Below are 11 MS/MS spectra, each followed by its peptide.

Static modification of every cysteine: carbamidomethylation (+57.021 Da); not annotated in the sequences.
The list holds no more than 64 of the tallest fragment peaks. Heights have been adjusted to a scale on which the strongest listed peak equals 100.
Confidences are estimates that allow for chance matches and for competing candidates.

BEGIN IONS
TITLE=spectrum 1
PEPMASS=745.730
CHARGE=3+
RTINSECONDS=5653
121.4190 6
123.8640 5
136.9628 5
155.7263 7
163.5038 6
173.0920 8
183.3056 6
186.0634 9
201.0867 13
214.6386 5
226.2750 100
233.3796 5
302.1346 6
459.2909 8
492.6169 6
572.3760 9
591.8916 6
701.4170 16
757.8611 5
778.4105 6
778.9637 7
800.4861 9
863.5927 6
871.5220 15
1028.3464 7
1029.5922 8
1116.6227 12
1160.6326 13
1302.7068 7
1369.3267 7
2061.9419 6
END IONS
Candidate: AETSISTGSVSVSSAAVELAQLK, 90%
Formula: C94H163N25O37
Calculated monoisotopic mass: 2234.1642 Da
Order not fixed by the main ion series: A1-E2, S4-V12, S14-A15, A20-K23
Fragment annotation:
a2+	173.0920
b2+	201.0867
b3+	302.1346
y4+	459.2909
y5+	572.3760
y6+	701.4170
y7+	800.4861
y8+	871.5220
y10+	1029.5922
y11+	1116.6227

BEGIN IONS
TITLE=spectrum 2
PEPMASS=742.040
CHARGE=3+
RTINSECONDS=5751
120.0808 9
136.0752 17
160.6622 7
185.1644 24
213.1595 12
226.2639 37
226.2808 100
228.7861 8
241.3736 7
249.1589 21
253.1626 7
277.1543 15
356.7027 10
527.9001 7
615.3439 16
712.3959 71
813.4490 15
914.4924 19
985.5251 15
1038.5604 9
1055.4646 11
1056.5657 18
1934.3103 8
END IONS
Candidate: LYTEADFSQLAATTPPEITR, 90%
Formula: C99H154N24O34
Calculated monoisotopic mass: 2223.1059 Da
Order not fixed by the main ion series: L1-Y2, T3-Q9, P16-R20
Fragment annotation:
imm. F	120.0808
imm. Y	136.0752
a2+	249.1589
b2+	277.1543
y6++	356.7027
y5+	615.3439
y6+	712.3959
y7+	813.4490
y8+	914.4924
y9+	985.5251
y10-H2O+	1038.5604
b9+	1055.4646
y10+	1056.5657

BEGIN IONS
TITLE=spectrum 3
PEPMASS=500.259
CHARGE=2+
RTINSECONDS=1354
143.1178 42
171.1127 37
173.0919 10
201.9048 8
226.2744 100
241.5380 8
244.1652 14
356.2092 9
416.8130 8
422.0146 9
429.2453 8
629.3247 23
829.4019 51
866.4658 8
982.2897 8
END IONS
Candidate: AVAEAEANPK, 90%
Formula: C42H70N12O16
Calculated monoisotopic mass: 998.5033 Da
Order not fixed by the main ion series: A1-V2, A3-E4, A5-E6, A7-N8, P9-K10
Fragment annotation:
a2+	143.1178
b2+	171.1127
y2+	244.1652
y4+	429.2453
y6+	629.3247
y8+	829.4019

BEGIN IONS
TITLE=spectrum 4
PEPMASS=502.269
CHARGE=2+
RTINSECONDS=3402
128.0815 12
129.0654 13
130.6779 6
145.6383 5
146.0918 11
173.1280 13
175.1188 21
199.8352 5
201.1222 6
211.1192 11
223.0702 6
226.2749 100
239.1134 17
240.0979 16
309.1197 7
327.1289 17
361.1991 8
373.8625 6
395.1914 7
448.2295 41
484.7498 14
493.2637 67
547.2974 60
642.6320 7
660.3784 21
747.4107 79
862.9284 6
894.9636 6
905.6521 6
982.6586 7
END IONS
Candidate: QQSIVSWR, 99%
Formula: C44H70N14O13
Calculated monoisotopic mass: 1002.5247 Da
Order not fixed by the main ion series: none
Fragment annotation:
int SI-CO	173.1280
y1+	175.1188
int SI	201.1222
b2-H2O+	239.1134
b2-NH3+	240.0979
b3-NH3+	327.1289
y2+	361.1991
y3+	448.2295
parent-H2O++	493.2637
y4+	547.2974
y5+	660.3784
y6+	747.4107

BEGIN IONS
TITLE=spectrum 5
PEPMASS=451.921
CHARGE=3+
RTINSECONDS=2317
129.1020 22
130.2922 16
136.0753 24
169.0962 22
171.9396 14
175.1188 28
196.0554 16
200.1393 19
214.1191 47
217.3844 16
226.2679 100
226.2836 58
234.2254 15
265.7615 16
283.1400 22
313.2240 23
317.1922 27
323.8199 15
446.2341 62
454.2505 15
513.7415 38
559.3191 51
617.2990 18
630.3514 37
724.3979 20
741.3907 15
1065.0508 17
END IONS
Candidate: KLAPGQEALEAAR, 99%
Formula: C58H100N18O19
Calculated monoisotopic mass: 1352.7412 Da
Order not fixed by the main ion series: K1-A3, P4-E7
Fragment annotation:
y1+	175.1188
int PGQ	283.1400
b3+	313.2240
y3+	317.1922
y4+	446.2341
y5+	559.3191
y6+	630.3514
b7+	724.3979
y7-H2O+	741.3907

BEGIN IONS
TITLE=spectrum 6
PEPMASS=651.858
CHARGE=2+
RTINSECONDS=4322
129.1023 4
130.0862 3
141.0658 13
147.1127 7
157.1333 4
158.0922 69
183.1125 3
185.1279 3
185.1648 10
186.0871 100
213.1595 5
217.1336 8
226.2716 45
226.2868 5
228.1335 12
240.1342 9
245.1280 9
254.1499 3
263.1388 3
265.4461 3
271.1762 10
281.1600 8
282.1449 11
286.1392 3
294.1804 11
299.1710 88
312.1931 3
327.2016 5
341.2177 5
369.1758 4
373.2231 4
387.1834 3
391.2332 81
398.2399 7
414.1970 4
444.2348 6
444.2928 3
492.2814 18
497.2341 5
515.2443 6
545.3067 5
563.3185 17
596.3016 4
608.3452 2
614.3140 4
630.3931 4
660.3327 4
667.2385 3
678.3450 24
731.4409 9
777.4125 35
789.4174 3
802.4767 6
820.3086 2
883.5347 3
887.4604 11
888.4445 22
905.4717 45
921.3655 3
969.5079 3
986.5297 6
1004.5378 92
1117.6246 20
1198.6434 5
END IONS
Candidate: NAIVQVDATPFK, 99%
Formula: C59H95N15O18
Calculated monoisotopic mass: 1301.6980 Da
Order not fixed by the main ion series: N1-A2
Fragment annotation:
y1-H2O+	129.1023
y1-NH3+	130.0862
y1+	147.1127
int AI-CO	157.1333
a2+	158.0922
int AI	185.1279
int IV-CO	185.1648
b2+	186.0871
int IV	213.1595
int PF-CO	217.1336
int VQ	228.1335
int PF	245.1280
a3+	271.1762
b3-H2O+	281.1600
b3-NH3+	282.1449
int VDA	286.1392
y2+	294.1804
b3+	299.1710
int VQV	327.2016
int IVQ	341.2177
y3-H2O+	373.2231
y3+	391.2332
b4+	398.2399
int QVDA	414.1970
y8-H2O++	444.2348
y4+	492.2814
y5-H2O+	545.3067
y5+	563.3185
b6-NH3+	608.3452
y6-H2O+	660.3327
y6+	678.3450
y7+	777.4125
y8-H2O+	887.4604
y8-NH3+	888.4445
y8+	905.4717
y9-H2O+	986.5297
y9+	1004.5378
y10+	1117.6246

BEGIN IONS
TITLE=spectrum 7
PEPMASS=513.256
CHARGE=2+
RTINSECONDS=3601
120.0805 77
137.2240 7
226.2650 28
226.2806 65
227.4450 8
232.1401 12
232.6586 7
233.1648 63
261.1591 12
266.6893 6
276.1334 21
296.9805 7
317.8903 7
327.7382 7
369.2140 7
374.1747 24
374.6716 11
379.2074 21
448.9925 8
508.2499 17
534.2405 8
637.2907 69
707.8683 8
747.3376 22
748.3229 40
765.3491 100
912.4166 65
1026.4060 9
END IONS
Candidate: IFQEEFGR, 99%
Formula: C47H68N12O14
Calculated monoisotopic mass: 1024.4978 Da
Order not fixed by the main ion series: G7-R8
Fragment annotation:
imm. F	120.0805
y2+	232.1401
a2+	233.1648
b2+	261.1591
int FQ	276.1334
y6-H2O++	374.1747
y3+	379.2074
y4+	508.2499
y5+	637.2907
y6-H2O+	747.3376
y6-NH3+	748.3229
y6+	765.3491
y7+	912.4166

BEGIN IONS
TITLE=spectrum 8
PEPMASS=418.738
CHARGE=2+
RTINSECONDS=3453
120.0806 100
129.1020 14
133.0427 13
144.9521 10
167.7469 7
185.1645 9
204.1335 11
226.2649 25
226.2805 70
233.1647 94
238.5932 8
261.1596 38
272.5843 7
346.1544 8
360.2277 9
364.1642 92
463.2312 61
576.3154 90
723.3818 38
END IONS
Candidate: LFIVCGK, 99%
Formula: C39H65N9O9S
Calculated monoisotopic mass: 835.4626 Da
Order not fixed by the main ion series: G6-K7
Fragment annotation:
imm. F	120.0806
y1-H2O+	129.1020
imm. C(cam)	133.0427
y2+	204.1335
a2+	233.1647
b2+	261.1596
y3-H2O+	346.1544
int FIV	360.2277
y3+	364.1642
y4+	463.2312
y5+	576.3154
y6+	723.3818

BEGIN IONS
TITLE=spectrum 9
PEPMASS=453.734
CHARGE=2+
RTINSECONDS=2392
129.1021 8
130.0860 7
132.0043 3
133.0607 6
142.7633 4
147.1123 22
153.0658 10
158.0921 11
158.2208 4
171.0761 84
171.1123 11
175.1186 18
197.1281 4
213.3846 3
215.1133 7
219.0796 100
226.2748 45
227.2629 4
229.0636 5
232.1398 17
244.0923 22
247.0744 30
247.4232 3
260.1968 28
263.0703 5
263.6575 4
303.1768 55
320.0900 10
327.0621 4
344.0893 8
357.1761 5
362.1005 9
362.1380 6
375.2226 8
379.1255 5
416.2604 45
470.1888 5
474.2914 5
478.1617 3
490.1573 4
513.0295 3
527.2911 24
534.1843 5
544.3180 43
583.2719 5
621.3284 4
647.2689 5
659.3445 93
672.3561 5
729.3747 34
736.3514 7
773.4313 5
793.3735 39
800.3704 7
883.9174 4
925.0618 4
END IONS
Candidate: LGDM(+15.99)VDIK, 90%
Formula: C38H67N9O14S
Calculated monoisotopic mass: 905.4528 Da
Order not fixed by the main ion series: none
Fragment annotation:
y1-H2O+	129.1021
y1-NH3+	130.0860
y1+	147.1123
b2+	171.1123
y2+	260.1968
y3+	375.2226
y4+	474.2914
b6-CH4SO+	583.2719
y5+	621.3284
b6+	647.2689
y6-CH4SO+	672.3561
y7-CH4SO+	729.3747
y6+	736.3514
y7+	793.3735

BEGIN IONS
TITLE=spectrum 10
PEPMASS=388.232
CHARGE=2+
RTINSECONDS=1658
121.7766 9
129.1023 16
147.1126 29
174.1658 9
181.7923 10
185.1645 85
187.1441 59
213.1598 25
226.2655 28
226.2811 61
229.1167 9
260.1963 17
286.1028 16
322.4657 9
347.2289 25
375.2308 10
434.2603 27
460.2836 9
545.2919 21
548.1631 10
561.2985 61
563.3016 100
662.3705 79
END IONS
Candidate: IVESSLK, 99%
Formula: C34H62N8O12
Calculated monoisotopic mass: 774.4487 Da
Order not fixed by the main ion series: none
Fragment annotation:
y1-H2O+	129.1023
y1+	147.1126
a2+	185.1645
b2+	213.1598
int VE	229.1167
y2+	260.1963
y3+	347.2289
y4+	434.2603
y5-H2O+	545.2919
y5+	563.3016
y6+	662.3705

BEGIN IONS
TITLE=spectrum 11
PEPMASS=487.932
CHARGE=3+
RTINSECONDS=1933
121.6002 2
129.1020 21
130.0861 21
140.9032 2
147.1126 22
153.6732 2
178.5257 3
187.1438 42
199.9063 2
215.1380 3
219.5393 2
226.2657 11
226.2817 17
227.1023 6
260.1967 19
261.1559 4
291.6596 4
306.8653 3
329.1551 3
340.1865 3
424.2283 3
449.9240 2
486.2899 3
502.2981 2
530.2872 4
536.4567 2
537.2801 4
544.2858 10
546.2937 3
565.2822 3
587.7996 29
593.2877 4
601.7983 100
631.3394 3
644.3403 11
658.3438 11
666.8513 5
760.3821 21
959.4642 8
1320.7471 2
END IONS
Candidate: DRGPRPPAEPEIK, 99%
Formula: C63H104N20O20
Calculated monoisotopic mass: 1460.7736 Da
Order not fixed by the main ion series: D1-G3, P4-R5, P7-A8
Fragment annotation:
y1-H2O+	129.1020
y1-NH3+	130.0861
y1+	147.1126
int EP	227.1023
y2+	260.1967
b5++	291.6596
b3+	329.1551
b6++	340.1865
b8++	424.2283
y4+	486.2899
b10++	537.2801
b5-NH3+	565.2822
b11-NH3++	593.2877
b11++	601.7983
b12++	658.3438
b9-NH3+	959.4642

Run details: The study covers Synechocystis sp. PCC 6803 and Chlamydomonas reinhardtii. Sample conditions: extract: co-immunoprecipitation eluate, in-gel trypsin digest. Cleavage enzyme: trypsin. Fragmentation: HCD.